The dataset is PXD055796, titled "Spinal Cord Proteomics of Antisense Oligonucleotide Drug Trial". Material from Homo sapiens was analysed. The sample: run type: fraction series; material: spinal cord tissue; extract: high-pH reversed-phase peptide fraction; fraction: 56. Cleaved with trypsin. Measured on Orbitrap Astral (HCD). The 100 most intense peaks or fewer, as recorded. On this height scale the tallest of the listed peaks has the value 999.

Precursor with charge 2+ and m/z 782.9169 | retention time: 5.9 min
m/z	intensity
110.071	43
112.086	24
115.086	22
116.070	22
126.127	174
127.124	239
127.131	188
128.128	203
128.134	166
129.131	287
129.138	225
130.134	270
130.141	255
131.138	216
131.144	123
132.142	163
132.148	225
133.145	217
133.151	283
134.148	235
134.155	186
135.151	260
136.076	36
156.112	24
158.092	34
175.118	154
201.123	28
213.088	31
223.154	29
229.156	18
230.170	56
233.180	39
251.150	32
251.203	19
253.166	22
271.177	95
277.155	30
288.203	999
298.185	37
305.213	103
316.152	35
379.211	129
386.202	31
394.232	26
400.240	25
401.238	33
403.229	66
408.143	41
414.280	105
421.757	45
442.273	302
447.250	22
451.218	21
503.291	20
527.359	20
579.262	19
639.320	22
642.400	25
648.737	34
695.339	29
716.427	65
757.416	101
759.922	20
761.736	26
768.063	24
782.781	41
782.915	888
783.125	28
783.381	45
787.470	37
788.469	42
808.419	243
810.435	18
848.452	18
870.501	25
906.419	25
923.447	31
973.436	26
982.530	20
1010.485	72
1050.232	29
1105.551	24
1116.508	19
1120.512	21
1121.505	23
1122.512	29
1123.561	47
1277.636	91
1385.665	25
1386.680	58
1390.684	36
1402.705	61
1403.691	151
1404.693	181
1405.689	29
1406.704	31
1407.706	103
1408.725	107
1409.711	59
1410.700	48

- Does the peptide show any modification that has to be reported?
  Yes (a TMTpro tag on the N-terminus).

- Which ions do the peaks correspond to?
  110.071,H immonium
112.086,R-NH3 immonium
126.127,tag reporter
127.124,tag reporter
127.131,tag reporter
128.128,tag reporter
128.134,tag reporter
129.131,tag reporter
129.138,tag reporter
130.134,tag reporter
130.141,tag reporter
131.138,tag reporter
131.144,tag reporter
132.142,tag reporter
132.148,tag reporter
133.145,tag reporter
133.151,tag reporter
134.148,tag reporter
134.155,tag reporter
135.151,tag reporter
136.076,Y immonium
158.092,y1-NH3
175.118,y1
201.123,int(IS)
271.177,y2-NH3
277.155,int(LY)
288.203,y2
305.213,intact tag
316.152,int(ISD)
386.202,y3-NH3
403.229,y3
414.280,a1
442.273,b1
527.359,a2
639.320,b8 2+
695.339,y5
757.416,b4
782.915,prec 2+
808.419,y6
870.501,b5
906.419,y7-NH3
923.447,y7
1010.485,y8
1105.551,y9-H2O
1123.561,y9
1277.636,b8

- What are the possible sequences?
  * (tmtpro)-HISDLYEDLR (prob. 99%)

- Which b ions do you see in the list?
  b1, b4, b5 and b8.

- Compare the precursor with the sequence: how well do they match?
  The calculated m/z comes out at 782.9182, for an error of -1.6 ppm.

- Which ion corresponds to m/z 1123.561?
  It is y9 at m/z 1123.561: the last 9 residues (ISDLYEDLR), charge 1+.

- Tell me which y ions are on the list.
  y1, y2, y3, y5, y6, y7, y8 and y9.